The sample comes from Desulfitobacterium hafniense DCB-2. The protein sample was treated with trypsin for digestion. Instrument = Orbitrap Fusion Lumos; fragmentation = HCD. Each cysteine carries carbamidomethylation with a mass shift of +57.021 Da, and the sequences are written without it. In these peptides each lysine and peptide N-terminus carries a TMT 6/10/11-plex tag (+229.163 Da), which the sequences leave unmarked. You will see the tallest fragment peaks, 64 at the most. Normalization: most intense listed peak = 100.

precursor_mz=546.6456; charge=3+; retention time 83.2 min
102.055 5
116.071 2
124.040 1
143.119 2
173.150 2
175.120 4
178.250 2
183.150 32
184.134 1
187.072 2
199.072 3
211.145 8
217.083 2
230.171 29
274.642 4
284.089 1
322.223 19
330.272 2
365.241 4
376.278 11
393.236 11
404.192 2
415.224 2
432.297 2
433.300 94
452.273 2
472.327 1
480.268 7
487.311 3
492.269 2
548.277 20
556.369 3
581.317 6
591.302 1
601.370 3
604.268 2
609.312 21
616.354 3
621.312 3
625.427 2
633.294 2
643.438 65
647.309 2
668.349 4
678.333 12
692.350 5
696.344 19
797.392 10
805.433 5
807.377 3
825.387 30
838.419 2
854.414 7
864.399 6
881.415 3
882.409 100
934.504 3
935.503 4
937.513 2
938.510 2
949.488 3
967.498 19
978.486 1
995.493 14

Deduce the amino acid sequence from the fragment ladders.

The precursor sits at m/z 546.6456 with charge 3+, so the neutral mass is 1636.915 Da.

The y-ion series, read from the C-terminus, with a start of 19.018 (water plus a proton):
y1 376.278: +357.260 = K(+229.16)
y2 433.300: +57.022 = G
y4 643.438: +210.138 = a gap (could be L/I + P, in either order)
Final y -> MH+: 994.48 = residues left unassigned

For the b series, read from the N-terminus and start from a proton (1.007):
b1 393.236: +392.229 = Y with the terminal +229.16
b2 480.268: +87.032 = S
b3 609.312: +129.044 = E
b4 696.344: +87.032 = S
b5 825.387: +129.043 = E
b6 882.409: +57.022 = G
b7 995.493: +113.084 = L/I

Combined: YSESEGL[gap 210.138]GK. These steps give only the mass of each gap. Mass does not tell L from I, so L stands for either.

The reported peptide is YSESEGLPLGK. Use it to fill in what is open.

PL accounts for the 210.138 gap (calc. 210.137).
Peptide mass: 1636.908 Da (calculated).

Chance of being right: 0.99
Fragment annotation: 102.055 = imm(E) | 183.150 = internal LP-CO | 187.072 = internal EG | 199.072 = internal SE-H2O | 211.145 = internal LP | 217.083 = internal SE | 230.171 = intact tag | 322.223 = y4++ | 365.241 = a1 | 376.278 = y1 | 393.236 = b1 | 433.300 = y2 | 452.273 = a2 | 480.268 = b2 | 581.317 = a3 | 591.302 = b3-H2O | 609.312 = b3 | 625.427 = y4-H2O | 643.438 = y4 | 668.349 = a4 | 678.333 = b4-H2O | 696.344 = b4 | 797.392 = a5 | 807.377 = b5-H2O | 825.387 = b5 | 854.414 = a6 | 864.399 = b6-H2O | 882.409 = b6 | 967.498 = a7 | 995.493 = b7